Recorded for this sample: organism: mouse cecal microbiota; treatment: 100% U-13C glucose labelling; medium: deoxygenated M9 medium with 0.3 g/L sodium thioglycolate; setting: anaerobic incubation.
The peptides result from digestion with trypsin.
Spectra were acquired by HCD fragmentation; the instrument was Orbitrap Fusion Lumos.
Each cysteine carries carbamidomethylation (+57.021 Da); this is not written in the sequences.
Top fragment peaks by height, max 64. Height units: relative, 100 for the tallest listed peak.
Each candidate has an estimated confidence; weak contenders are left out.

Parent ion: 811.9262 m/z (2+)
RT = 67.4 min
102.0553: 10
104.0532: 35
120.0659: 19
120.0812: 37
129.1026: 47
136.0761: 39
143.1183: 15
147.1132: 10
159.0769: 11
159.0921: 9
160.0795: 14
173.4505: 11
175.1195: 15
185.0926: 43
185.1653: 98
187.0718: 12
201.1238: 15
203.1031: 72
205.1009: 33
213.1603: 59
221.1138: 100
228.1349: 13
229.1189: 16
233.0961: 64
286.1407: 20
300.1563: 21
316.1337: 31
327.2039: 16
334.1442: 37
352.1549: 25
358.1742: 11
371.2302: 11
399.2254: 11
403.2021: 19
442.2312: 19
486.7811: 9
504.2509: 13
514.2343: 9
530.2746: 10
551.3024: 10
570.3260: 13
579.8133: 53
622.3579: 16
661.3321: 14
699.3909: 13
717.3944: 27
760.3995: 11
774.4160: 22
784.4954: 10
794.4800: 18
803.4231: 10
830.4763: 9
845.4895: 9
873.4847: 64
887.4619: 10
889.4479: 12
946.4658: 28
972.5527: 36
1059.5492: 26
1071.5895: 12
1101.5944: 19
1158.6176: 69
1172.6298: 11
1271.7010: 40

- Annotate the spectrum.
  120.0659 y1, 221.1138 y2, 352.1549 y3, 213.1603 b2, 327.2039 b3, 442.2312 b4, 570.3260 b5, 717.3944 b6, 774.4160 b7, 873.4847 b8, 972.5527 b9, 486.7811 b9(2+), 1101.5944 b10, 551.3024 b10(2+), 1158.6176 b11, 579.8133 b11(2+), 1271.7010 b12, 102.0553 y1-H2O, 203.1031 y2-H2O, 334.1442 y3-H2O, 504.2509 y5-H2O, 699.3909 b6-H2O, 185.1653 a2, 845.4895 a8, 803.4231 precursor-NH3(2+), 159.0769 internal EG-CO, 187.0718 internal EG, 201.1238 internal VE-CO, 205.1009 internal MT-CO, 228.1349 internal LN, 229.1189 internal VE, 233.0961 internal MT, 286.1407 internal VEG, 300.1563 internal EGL, 358.1742 internal NDK, 399.2254 internal VEGL, 403.2021 internal GLMT, 104.0532 imm M, 120.0812 imm F

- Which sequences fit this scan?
  VLNDKFGVVEGLMTT
Chance of being right: 99%
Other contenders: none

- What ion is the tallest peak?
  You are looking at y2 at m/z 221.1138, which corresponds to the last 2 residues (TT), charge 1+.